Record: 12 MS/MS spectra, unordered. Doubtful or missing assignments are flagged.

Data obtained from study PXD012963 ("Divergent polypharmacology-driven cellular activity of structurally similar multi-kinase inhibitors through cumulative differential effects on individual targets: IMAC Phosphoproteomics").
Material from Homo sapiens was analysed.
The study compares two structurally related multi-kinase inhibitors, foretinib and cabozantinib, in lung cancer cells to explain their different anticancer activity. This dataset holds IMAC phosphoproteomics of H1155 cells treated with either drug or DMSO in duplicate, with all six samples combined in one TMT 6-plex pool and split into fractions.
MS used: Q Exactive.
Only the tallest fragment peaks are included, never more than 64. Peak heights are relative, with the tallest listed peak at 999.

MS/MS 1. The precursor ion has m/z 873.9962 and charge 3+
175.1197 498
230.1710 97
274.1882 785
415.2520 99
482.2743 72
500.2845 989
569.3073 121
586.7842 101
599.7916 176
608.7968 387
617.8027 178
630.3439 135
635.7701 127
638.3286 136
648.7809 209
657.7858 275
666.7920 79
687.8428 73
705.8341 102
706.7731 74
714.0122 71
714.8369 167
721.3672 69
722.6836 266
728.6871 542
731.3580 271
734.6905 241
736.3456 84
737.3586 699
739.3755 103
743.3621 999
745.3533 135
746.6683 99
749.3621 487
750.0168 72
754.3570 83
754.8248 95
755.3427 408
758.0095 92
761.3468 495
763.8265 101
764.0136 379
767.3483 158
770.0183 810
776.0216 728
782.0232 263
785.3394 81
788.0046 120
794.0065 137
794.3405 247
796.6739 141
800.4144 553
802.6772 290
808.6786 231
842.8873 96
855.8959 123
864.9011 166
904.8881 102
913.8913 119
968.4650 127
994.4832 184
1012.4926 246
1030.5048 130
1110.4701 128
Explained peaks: {"175.1197": "y(1) +R", "274.1882": "y(2) +V", "500.2845": "y(4) +PE", "415.2520": "b(2) +(+229.16)-GQ", "630.3439": "b(4) +SQ", "1110.4701": "b(8)", "482.2743": "y(4)-H2O", "569.3073": "y(5)-H3PO4", "706.7731": "y(11)-H3PO4++", "800.4144": "b(6)-H3PO4", "1012.4926": "b(8)-H3PO4", "794.3405": "b(12)-H3PO4++", "230.1710": "whole tag"}
Best candidate: (+229.16)-GQSQTS(+79.97)PDHRS(+79.97)DTS(+79.97)S(+79.97)PEVR
Confidence: doubtful, 35%
Other contenders: (+229.16)-GQSQT(+79.97)SPDHRS(+79.97)DTS(+79.97)S(+79.97)PEVR - doubtful, 25%; (+229.16)-GQSQTS(+79.97)PDHRSDT(+79.97)S(+79.97)S(+79.97)PEVR - doubtful, 10%; (+229.16)-GQSQT(+79.97)SPDHRSDT(+79.97)S(+79.97)S(+79.97)PEVR - doubtful, 5%
The doubt is over which residue is modified.

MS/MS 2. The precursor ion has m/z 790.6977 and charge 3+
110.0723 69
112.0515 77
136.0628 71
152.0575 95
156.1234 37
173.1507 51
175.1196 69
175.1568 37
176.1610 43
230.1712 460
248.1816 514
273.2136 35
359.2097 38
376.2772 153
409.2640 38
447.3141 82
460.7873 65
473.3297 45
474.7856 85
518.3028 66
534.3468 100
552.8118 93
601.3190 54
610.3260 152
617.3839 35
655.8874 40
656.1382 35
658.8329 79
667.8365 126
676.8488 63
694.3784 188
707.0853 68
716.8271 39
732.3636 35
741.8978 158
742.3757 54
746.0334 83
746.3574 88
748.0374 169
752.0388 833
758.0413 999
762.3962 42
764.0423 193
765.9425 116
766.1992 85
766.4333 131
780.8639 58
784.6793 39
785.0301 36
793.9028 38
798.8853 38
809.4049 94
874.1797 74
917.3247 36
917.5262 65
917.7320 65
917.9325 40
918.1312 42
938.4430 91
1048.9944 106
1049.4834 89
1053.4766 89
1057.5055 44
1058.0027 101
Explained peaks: {"376.2772": "y(1) +K(+229.16)", "447.3141": "y(2) +A", "534.3468": "y(3) +S", "694.3784": "y(4) +C(+57.02)", "809.4049": "y(5) +D", "938.4430": "y(6) +E", "1053.4766": "y(7) +D", "359.2097": "b(1) +(+229.16)-E", "409.2640": "b(3)++ +K(+229.16)T", "474.7856": "b(4)++ +M", "518.3028": "b(5)++ +S", "716.8271": "b(8)++ +S(+79.97)DD", "552.8118": "b(6)-H3PO4++", "610.3260": "b(7)-H3PO4++", "667.8365": "b(8)-H3PO4++", "732.3636": "b(9)-H3PO4++", "758.0413": "parent-H3PO4+++", "785.0301": "parent-NH3+++", "230.1712": "whole tag"}
Best candidate: (+229.16)-EK(+229.16)TMSS(+79.97)DDEDC(+57.02)SAK(+229.16)
Confidence: leaning, 80%
Other contenders: (+229.16)-EK(+229.16)TMS(+79.97)SDDEDC(+57.02)SAK(+229.16) - doubtful, 20%
The doubt is over which residue is modified.

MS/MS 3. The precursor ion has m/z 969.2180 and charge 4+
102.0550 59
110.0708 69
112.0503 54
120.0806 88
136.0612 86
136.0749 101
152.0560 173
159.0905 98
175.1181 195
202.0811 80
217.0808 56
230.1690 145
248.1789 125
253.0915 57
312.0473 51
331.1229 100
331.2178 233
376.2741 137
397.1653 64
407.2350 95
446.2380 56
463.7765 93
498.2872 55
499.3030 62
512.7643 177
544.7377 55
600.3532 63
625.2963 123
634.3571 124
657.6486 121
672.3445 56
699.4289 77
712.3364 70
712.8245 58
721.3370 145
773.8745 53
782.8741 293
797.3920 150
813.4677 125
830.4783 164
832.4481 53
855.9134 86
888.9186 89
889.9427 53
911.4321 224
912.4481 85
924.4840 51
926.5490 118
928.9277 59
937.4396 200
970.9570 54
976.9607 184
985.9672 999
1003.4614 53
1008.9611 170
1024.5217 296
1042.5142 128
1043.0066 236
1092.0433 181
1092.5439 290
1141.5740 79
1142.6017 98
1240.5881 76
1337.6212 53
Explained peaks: none made
Best candidate: unknown

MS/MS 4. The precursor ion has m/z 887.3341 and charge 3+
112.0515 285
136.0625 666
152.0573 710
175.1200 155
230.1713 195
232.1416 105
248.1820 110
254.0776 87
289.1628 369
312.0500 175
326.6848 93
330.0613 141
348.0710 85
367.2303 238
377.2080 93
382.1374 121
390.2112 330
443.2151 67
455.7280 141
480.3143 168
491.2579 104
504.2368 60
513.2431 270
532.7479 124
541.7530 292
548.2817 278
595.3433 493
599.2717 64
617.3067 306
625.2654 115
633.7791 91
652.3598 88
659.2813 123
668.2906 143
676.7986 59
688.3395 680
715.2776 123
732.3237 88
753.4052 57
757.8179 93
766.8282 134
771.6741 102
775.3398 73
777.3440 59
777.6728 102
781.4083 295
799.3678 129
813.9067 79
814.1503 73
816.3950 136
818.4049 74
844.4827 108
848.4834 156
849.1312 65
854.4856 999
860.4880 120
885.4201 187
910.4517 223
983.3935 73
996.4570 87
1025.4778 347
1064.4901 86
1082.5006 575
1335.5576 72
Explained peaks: {"175.1200": "y(1) +R", "232.1416": "y(2) +G", "289.1628": "y(3) +G", "390.2112": "y(4) +T", "491.2579": "y(5) +T", "548.2817": "y(6) +G", "715.2776": "y(7) +S(+79.97)", "367.2303": "b(1) +(+229.16)-H", "480.3143": "b(2) +L", "595.3433": "b(3) +D", "652.3598": "b(4) +G", "326.6848": "b(4)++", "781.4083": "b(5) +E", "910.4517": "b(6) +E", "455.7280": "b(6)++", "1025.4778": "b(7) +D", "513.2431": "b(7)++", "1082.5006": "b(8) +G", "541.7530": "b(8)++", "617.3067": "y(7)-H3PO4", "688.3395": "y(8)-H3PO4", "816.3950": "y(9)-H3PO4", "983.3935": "y(10)-H3PO4", "504.2368": "b(7)-H2O++", "1064.4901": "b(8)-H2O", "532.7479": "b(8)-H2O++", "753.4052": "a(5)", "230.1713": "whole tag"}
Best candidate: (+229.16)-HLDGEEDGSS(+79.97)DQS(+79.97)QAS(+79.97)GTTGGR
Confidence: leaning, 65%
Other contenders: (+229.16)-HLDGEEDGS(+79.97)SDQS(+79.97)QAS(+79.97)GTTGGR - doubtful, 30%
The doubt is over which residue is modified.

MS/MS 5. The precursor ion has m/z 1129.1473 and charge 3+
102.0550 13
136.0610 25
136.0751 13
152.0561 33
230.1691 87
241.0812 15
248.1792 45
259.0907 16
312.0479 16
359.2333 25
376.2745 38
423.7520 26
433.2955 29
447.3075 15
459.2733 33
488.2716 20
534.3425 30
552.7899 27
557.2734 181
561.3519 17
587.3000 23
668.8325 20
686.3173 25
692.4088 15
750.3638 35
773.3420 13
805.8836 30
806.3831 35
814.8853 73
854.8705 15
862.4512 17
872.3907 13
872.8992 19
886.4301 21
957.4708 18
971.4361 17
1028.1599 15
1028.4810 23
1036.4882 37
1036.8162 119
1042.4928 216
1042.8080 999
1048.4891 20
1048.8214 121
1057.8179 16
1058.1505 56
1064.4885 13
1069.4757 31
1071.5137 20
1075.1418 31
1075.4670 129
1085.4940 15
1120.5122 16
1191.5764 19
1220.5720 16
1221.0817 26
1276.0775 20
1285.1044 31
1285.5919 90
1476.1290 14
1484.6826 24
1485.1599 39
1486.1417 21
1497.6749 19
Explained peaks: none made
Best candidate: no peptide assigned

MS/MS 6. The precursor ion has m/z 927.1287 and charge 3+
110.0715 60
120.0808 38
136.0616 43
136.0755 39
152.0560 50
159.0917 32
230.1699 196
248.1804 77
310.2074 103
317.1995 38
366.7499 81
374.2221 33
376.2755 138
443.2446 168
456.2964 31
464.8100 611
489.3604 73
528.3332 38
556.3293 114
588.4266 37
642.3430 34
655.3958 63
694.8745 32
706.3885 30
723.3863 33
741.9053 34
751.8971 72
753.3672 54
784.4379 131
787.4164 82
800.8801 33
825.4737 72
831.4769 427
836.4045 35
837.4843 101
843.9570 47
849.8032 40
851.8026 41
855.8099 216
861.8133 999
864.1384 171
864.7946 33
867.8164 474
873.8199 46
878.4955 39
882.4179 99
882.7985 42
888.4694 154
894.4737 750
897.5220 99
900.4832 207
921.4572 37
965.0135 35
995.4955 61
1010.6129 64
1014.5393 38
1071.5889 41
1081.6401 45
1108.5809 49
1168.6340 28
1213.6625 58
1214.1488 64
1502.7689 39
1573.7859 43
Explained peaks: {"376.2755": "y(1) +K(+229.16)", "310.2074": "y(3)++ +SR", "366.7499": "y(4)++ +L", "464.8100": "y(6)++ +PV", "800.8801": "y(13)++", "836.4045": "y(14)++ +A", "317.1995": "b(1) +(+229.16)-S", "374.2221": "b(2) +G", "753.3672": "b(5) +S(+79.97)IV", "882.4179": "b(6) +E", "995.4955": "b(7) +L", "1108.5809": "b(8) +I", "456.2964": "y(6)-NH3++", "694.8745": "y(11)-H3PO4++", "723.3863": "y(12)-H3PO4++", "1502.7689": "y(13)-H3PO4", "751.8971": "y(13)-H3PO4++", "787.4164": "y(14)-H3PO4++", "843.9570": "y(15)-H3PO4++", "900.4832": "y(16)-H3PO4++", "965.0135": "y(17)-H3PO4++", "1014.5393": "y(18)-H3PO4++", "443.2446": "b(3)-H3PO4", "556.3293": "b(4)-H3PO4", "655.3958": "b(5)-H3PO4", "784.4379": "b(6)-H3PO4", "897.5220": "b(7)-H3PO4", "1010.6129": "b(8)-H3PO4", "1081.6401": "b(9)-H3PO4", "894.4737": "parent-H3PO4+++", "921.4572": "parent-NH3+++", "230.1699": "whole tag"}
Best candidate: (+229.16)-SGS(+79.97)IVELIAGGGSSC(+57.02)S(+79.97)PVLSRK(+229.16)
Confidence: leaning, 70%
Other contenders: (+229.16)-SGS(+79.97)IVELIAGGGS(+79.97)SC(+57.02)SPVLSRK(+229.16) - doubtful, 15%; (+229.16)-SGS(+79.97)IVELIAGGGSS(+79.97)C(+57.02)SPVLSRK(+229.16) - doubtful, 10%
The doubt is over which residue is modified.

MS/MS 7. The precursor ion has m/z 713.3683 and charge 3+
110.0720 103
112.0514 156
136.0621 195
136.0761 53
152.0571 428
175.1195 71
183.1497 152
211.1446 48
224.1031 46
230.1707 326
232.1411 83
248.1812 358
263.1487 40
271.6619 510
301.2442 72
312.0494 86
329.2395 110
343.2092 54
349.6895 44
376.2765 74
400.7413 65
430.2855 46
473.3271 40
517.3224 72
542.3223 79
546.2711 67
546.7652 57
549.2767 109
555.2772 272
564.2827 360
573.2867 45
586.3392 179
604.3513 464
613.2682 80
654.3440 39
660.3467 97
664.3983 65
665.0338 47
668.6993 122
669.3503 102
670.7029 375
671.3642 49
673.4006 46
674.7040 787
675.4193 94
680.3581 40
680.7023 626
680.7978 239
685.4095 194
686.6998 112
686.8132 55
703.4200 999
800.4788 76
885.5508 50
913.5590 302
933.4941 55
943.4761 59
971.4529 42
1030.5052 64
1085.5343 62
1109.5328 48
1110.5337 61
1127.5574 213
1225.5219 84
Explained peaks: {"175.1195": "y(1) +R", "232.1411": "y(2) +G", "542.3223": "y(5) +PGR", "271.6619": "y(5)++", "613.2682": "y(12)++", "329.2395": "b(1) +(+229.16)-V", "430.2855": "b(2) +T", "517.3224": "b(3) +S", "604.3513": "b(4) +S", "703.4200": "b(5) +V", "800.4788": "b(6) +P", "913.5590": "b(7) +L", "263.1487": "y(5)-NH3++", "349.6895": "y(7)-H3PO4++", "943.4761": "y(10)-H3PO4", "1030.5052": "y(11)-H3PO4", "1127.5574": "y(12)-H3PO4", "564.2827": "y(12)-H3PO4++", "669.3503": "y(14)-H3PO4++", "586.3392": "b(4)-H2O", "685.4095": "b(5)-H2O", "933.4941": "b(18)-H3PO4++", "301.2442": "a(1)", "675.4193": "a(5)", "885.5508": "a(7)", "680.7023": "parent-H3PO4+++", "183.1497": "PL-CO internal", "211.1446": "PL internal", "230.1707": "whole tag"}
Best candidate: (+229.16)-VTSSVPLPSGSTSS(+79.97)PGRGR
Confidence: leaning, 80%
Other contenders: (+229.16)-VTSSVPLPSGSTS(+79.97)SPGRGR - doubtful, 10%
The doubt is over which residue is modified.

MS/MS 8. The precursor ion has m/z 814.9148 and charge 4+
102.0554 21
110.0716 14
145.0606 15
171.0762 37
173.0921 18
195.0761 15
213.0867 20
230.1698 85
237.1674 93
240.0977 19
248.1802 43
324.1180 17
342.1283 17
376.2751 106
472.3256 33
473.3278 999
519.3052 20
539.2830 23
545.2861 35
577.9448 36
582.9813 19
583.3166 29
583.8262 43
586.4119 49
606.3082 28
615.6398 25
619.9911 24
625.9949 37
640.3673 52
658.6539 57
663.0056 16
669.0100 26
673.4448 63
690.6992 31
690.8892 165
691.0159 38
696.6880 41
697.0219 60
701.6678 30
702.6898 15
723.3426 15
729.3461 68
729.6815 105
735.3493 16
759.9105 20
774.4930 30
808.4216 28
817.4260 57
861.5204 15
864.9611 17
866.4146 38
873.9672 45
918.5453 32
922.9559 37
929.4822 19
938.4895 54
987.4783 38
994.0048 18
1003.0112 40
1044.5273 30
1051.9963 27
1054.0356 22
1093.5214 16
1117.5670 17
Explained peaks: none made
Best candidate: no peptide assigned

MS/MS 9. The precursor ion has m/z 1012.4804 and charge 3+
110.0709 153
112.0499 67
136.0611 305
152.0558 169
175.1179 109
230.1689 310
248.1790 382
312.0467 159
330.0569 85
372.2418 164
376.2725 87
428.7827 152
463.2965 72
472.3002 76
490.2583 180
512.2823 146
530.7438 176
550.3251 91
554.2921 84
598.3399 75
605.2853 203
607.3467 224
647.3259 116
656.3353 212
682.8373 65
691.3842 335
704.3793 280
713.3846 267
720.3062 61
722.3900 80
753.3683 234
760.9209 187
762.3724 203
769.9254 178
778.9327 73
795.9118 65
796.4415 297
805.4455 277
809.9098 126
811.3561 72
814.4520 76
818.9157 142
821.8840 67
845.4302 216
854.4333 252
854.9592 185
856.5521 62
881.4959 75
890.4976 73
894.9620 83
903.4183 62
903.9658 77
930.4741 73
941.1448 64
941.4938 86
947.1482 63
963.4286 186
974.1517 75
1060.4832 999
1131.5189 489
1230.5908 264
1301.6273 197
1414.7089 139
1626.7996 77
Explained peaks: {"175.1179": "y(1) +R", "490.2583": "y(4) +EVS", "605.2853": "y(5) +D", "720.3062": "y(6) +D", "963.4286": "y(9) +GSV", "1060.4832": "y(10) +P", "530.7438": "y(10)++", "1131.5189": "y(11) +A", "1230.5908": "y(12) +V", "1301.6273": "y(13) +A", "1414.7089": "y(14) +L", "1626.7996": "y(16) +PD", "811.3561": "b(10)++", "903.4183": "b(12)++ +LA", "372.2418": "b(3)-H3PO4++", "856.5521": "b(4)-H3PO4", "428.7827": "b(4)-H3PO4++", "472.3002": "b(5)-H3PO4++", "512.2823": "b(5)-H2O++", "656.3353": "b(8)-H3PO4++", "762.3724": "b(10)-H3PO4++", "818.9157": "b(11)-H3PO4++", "854.4333": "b(12)-H3PO4++", "903.9658": "b(13)-H3PO4++", "230.1689": "whole tag"}
Best candidate: (+229.16)-S(+79.97)K(+229.16)SISSS(+79.97)NPDLAVAPGSVDDEVSR
Confidence: doubtful, 25%
Other contenders: (+229.16)-S(+79.97)K(+229.16)SISS(+79.97)SNPDLAVAPGSVDDEVSR - doubtful, 20%; (+229.16)-S(+79.97)K(+229.16)SIS(+79.97)SSNPDLAVAPGSVDDEVSR - doubtful, 20%; (+229.16)-SK(+229.16)S(+79.97)ISSS(+79.97)NPDLAVAPGSVDDEVSR - doubtful, 10%
The doubt is over which residue is modified.

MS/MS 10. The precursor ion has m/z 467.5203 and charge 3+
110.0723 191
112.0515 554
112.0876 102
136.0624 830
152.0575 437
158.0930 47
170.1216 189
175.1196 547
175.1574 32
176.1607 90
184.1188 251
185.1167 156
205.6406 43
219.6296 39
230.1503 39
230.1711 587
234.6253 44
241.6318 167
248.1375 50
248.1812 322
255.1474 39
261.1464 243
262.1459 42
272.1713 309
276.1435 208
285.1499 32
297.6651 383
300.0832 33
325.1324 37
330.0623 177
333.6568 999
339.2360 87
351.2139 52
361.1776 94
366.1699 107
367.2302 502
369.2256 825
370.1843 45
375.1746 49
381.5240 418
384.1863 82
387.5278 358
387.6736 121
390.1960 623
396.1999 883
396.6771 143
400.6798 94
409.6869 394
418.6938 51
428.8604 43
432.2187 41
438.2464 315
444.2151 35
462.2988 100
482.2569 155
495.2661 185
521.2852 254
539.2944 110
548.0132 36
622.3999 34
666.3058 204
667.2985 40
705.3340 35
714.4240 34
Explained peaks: {"175.1196": "y(1) +R", "272.1713": "y(2) +P", "369.2256": "y(3) +P", "185.1167": "y(3)++", "367.2302": "b(1) +(+229.16)-H", "184.1188": "b(1)++", "482.2569": "b(2) +D", "241.6318": "b(2)++", "325.1324": "b(3)++ +S(+79.97)", "158.0930": "y(1)-NH3", "255.1474": "y(2)-NH3", "351.2139": "y(3)-H2O", "438.2464": "y(4)-H3PO4", "219.6296": "y(4)-H3PO4++", "539.2944": "y(5)-H3PO4", "276.1435": "b(3)-H3PO4++", "666.3058": "b(4)-H3PO4", "333.6568": "b(4)-H3PO4++", "339.2360": "a(1)", "110.0723": "imm. H", "112.0876": "imm. R-NH3", "230.1711": "whole tag", "667.2985": "b(4)-H3PO4 isotope"}
Best candidate: (+229.16)-HDS(+79.97)DTS(+79.97)PPR
Confidence: confident, 99%

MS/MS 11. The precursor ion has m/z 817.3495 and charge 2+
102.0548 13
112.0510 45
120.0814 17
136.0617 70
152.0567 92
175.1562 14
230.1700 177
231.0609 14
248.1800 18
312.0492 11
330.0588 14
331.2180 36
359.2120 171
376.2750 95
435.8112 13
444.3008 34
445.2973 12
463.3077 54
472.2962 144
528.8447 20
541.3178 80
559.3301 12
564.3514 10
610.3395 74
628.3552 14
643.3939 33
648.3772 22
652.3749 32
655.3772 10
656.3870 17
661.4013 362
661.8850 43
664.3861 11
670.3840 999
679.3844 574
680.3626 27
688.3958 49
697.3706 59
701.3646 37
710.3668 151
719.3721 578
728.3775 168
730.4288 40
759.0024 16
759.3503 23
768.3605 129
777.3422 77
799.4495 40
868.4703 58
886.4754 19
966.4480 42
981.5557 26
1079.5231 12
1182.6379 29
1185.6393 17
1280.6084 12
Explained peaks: {"376.2750": "y(1) +K(+229.16)", "463.3077": "y(2) +S", "564.3514": "y(3) +T", "661.4013": "y(4) +P", "359.2120": "b(1) +(+229.16)-E", "472.2962": "b(2) +I", "445.2973": "y(2)-H2O", "643.3939": "y(4)-H2O", "730.4288": "y(5)-H3PO4", "541.3178": "b(3)-H3PO4", "444.3008": "a(2)", "768.3605": "parent-H3PO4++", "102.0548": "imm. E", "230.1700": "whole tag"}
Best candidate: (+229.16)-EIS(+79.97)S(+79.97)S(+79.97)PTSK(+229.16)
Confidence: confident, 99%

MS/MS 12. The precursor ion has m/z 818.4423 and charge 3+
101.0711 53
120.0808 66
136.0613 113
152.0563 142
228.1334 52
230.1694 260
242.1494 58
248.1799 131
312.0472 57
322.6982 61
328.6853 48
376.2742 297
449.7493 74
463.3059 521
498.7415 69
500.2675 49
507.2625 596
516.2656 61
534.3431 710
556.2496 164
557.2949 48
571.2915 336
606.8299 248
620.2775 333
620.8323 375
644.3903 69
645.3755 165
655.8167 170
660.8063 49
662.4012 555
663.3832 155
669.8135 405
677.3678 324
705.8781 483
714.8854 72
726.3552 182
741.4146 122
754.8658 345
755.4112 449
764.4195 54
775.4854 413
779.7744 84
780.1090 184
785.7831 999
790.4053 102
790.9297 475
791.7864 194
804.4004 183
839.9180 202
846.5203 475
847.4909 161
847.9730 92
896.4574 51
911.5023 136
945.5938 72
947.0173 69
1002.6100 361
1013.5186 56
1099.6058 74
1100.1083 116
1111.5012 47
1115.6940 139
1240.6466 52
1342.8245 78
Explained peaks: {"376.2742": "y(1) +K(+229.16)", "463.3059": "y(2) +S", "534.3431": "y(3) +A", "662.4012": "y(4) +Q", "775.4854": "y(5) +L", "846.5203": "y(6) +A", "945.5938": "y(7) +V", "1002.6100": "y(8) +G", "1115.6940": "y(9) +I", "1342.8245": "y(11) +QV", "498.7415": "b(6)++", "1111.5012": "b(7) +D", "556.2496": "b(7)++", "620.2775": "b(8)++ +Q", "669.8135": "b(9)++ +V", "726.3552": "b(10)++ +I", "754.8658": "b(11)++ +G", "804.4004": "b(12)++ +V", "839.9180": "b(13)++ +A", "896.4574": "b(14)++ +L", "644.3903": "y(4)-H2O", "645.3755": "y(4)-NH3", "322.6982": "y(4)-H2O++", "500.2675": "b(3)-H3PO4", "328.6853": "b(4)-H3PO4++", "449.7493": "b(6)-H3PO4++", "1013.5186": "b(7)-H3PO4", "507.2625": "b(7)-H3PO4++", "571.2915": "b(8)-H3PO4++", "1240.6466": "b(9)-H3PO4", "660.8063": "b(9)-H2O++", "677.3678": "b(10)-H3PO4++", "705.8781": "b(11)-H3PO4++", "755.4112": "b(12)-H3PO4++", "790.9297": "b(13)-H3PO4++", "911.5023": "b(15)-H3PO4++", "947.0173": "b(16)-H3PO4++", "785.7831": "parent-H3PO4+++", "228.1334": "QV internal", "242.1494": "LQ internal", "101.0711": "imm. Q", "230.1694": "whole tag"}
Best candidate: (+229.16)-S(+79.97)NSRLEDQVIGVALQASK(+229.16)
Confidence: leaning, 80%
Other contenders: (+229.16)-SNS(+79.97)RLEDQVIGVALQASK(+229.16) - doubtful, 20%
The doubt is over which residue is modified.